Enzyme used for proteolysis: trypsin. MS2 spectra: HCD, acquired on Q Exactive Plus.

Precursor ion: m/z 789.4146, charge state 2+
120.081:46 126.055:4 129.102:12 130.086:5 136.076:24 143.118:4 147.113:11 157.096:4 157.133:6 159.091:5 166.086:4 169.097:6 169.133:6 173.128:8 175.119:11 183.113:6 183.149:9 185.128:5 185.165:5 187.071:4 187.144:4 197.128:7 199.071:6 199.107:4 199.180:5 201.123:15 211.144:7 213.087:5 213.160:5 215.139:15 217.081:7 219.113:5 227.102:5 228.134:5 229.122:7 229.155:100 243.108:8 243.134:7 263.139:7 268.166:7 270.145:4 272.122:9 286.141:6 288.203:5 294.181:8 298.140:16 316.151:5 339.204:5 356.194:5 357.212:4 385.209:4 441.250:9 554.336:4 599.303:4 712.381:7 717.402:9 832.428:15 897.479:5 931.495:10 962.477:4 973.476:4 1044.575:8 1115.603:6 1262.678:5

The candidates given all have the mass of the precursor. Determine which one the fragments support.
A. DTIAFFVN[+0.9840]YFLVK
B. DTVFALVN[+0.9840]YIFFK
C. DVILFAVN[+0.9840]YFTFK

It is B, DTVFALVN[+0.9840]YIFFK.

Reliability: 99%
Assignments: 120.081: imm F, 129.102: y1-H2O, 130.086: y1-NH3, 136.076: imm Y, 147.113: y1, 199.071: b2-H2O, 217.081: b2, 294.181: y2, 298.140: b3-H2O, 316.151: b3, 441.250: y3, 554.336: y4, 717.402: y5, 832.428: y6, 931.495: y7, 1044.575: y8, 1115.603: y9, 1262.678: y10